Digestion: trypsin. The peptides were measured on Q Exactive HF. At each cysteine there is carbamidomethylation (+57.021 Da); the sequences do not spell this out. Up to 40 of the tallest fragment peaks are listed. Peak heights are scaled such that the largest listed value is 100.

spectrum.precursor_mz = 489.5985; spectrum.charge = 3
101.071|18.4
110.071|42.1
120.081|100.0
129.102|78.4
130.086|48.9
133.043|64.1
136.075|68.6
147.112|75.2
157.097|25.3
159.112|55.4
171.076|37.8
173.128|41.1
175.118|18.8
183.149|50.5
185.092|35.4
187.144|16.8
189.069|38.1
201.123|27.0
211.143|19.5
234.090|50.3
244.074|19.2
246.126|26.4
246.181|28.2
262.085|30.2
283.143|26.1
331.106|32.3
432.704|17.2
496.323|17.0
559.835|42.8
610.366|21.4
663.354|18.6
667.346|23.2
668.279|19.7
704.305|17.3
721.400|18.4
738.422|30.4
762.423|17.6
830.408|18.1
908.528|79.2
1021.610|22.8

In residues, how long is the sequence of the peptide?
13 amino acid residues.

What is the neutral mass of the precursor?
(m/z − 1.00728) × 3 = 1465.774 Da.

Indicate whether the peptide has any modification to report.
Nope.

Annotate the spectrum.
- y1, 147.112
- y2, 246.181
- y4, 496.323
- y5, 610.366
- y6, 738.422
- y8, 908.528
- y9, 1021.610
- y10²⁺, 559.835
- b2, 262.085
- y1-H2O, 129.102
- y1-NH3, 130.086
- y6-NH3, 721.400
- b2-H2O, 244.074
- b3-H2O, 331.106
- a1, 133.043
- a2, 234.090
- internal SP-CO, 157.097
- internal PL-CO, 183.149
- internal SP, 185.092
- internal PL, 211.143
- imm. Q, 101.071
- imm. H, 110.071

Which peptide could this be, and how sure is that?
CTSPLGLQNHLVK
Certainty: near certain

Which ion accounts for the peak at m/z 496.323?
You are looking at y4 at m/z 496.323, which corresponds to the last 4 residues (HLVK), charge 1+.

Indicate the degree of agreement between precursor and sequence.
Error +1.7 ppm vs. calculated m/z 489.5977.

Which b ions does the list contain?
b2.